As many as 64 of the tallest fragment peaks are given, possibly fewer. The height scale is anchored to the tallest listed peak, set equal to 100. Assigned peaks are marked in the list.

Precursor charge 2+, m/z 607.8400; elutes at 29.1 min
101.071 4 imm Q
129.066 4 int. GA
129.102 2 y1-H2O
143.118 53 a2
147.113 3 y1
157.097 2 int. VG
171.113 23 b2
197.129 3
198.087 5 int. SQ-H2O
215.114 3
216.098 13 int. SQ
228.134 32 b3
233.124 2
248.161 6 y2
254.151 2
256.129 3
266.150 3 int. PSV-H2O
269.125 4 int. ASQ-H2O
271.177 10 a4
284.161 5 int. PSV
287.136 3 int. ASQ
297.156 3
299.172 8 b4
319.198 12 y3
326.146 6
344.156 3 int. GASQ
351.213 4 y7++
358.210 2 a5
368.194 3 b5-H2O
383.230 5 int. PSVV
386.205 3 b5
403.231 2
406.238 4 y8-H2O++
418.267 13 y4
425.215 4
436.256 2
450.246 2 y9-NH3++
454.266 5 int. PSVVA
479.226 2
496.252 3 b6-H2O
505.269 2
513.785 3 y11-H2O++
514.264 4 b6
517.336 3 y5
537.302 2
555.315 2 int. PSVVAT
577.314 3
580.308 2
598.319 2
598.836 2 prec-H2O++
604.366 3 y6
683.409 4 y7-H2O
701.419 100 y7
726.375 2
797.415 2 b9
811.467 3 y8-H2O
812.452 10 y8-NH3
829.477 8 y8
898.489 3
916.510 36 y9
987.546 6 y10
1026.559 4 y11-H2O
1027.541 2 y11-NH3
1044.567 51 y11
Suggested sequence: AVGASQPSVVATK
Est. probability: 0.99
Alternatives: none in contention
Modified residues: none | Molecular formula: C52H91N15O18 | Calculated monoisotopic mass: 1213.6667 Da | Mass error: -1.0 ppm | Backbone bonds with an ion: 11 of 12 | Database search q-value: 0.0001 | Observed mass: 1213.665 Da

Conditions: The sample comes from Arabidopsis thaliana. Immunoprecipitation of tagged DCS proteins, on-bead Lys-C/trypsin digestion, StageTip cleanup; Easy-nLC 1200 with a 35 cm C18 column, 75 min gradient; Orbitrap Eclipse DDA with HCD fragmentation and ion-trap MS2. Sample details: genotype: DCS1 overexpression (YFP tag); treatment: immunoprecipitation bait DCS1 (YFP tag). The proteins underwent trypsin digestion. Method used for fragmentation: HCD.